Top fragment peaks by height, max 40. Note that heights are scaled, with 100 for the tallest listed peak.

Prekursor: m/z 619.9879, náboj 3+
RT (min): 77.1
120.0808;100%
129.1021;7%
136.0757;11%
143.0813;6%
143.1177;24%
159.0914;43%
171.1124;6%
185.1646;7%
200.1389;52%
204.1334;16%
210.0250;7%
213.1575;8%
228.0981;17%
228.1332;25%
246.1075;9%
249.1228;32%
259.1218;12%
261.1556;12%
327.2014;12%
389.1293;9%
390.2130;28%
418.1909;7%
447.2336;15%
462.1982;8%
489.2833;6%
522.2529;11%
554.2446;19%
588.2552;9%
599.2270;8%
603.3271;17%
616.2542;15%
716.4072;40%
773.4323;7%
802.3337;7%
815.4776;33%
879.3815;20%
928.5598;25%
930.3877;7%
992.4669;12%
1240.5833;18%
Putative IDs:
1. (cam)-GLSDGEWQLVLNVWGK (0.60)
2. GLSD(cam)GEWQLVLNVWGK (0.05)
What each peak is for the first candidate: 129.1021 (y1-H2O), 159.0914 (W immonium), 185.1646 (int. LV-CO), 200.1389 (a2), 204.1334 (y2), 213.1575 (int. LV), 228.1332 (b2), 327.2014 (int. VLN), 389.1293 (int. SDGE), 390.2130 (y3), 489.2833 (y4), 603.3271 (y5), 616.2542 (b6), 716.4072 (y6), 802.3337 (b7), 815.4776 (y7), 928.5598 (y8), 930.3877 (b8)

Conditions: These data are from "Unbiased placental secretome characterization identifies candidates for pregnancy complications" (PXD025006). The sample was obtained from Mus musculus. Enzyme: trypsin. Data were collected on Q Exactive.